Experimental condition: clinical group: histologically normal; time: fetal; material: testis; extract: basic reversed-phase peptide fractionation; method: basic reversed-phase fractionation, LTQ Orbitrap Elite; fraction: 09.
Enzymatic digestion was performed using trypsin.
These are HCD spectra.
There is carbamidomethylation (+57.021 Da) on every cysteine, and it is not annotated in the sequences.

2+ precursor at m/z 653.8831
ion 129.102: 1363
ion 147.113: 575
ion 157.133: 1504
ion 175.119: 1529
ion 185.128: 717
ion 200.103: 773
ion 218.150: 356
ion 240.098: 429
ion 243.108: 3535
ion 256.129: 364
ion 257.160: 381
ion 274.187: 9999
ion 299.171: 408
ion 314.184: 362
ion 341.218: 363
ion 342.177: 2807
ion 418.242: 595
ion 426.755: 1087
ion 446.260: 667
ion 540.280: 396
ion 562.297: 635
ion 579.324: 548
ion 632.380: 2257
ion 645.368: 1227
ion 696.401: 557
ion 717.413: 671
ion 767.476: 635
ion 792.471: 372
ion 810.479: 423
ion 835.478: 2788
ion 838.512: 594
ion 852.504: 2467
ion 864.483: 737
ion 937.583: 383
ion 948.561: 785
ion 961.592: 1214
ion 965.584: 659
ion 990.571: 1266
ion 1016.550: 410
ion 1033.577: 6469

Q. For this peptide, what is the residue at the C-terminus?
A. R (arginine).

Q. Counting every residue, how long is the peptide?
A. Residues: 11.

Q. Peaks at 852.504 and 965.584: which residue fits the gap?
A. The difference is 113.080, which corresponds to leucine or isoleucine (L/I), residue mass 113.084.

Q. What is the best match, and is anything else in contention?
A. (carb)-AQVLPPLRDVR [confident, 99%]

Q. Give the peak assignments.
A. 175.12: y1, 243.11: b2, 257.16: y2-NH3, 274.19: y2, 314.18: a3, 341.22: int(QVL), 342.18: b3, 418.24: y7-NH3++, 426.76: y7++, 579.32: int(PPLRD), 645.37: precursor-NH3++, 835.48: y7-NH3, 852.50: y7, 948.56: y8-NH3, 965.58: y8, 1016.55: b9-NH3, 1033.58: b9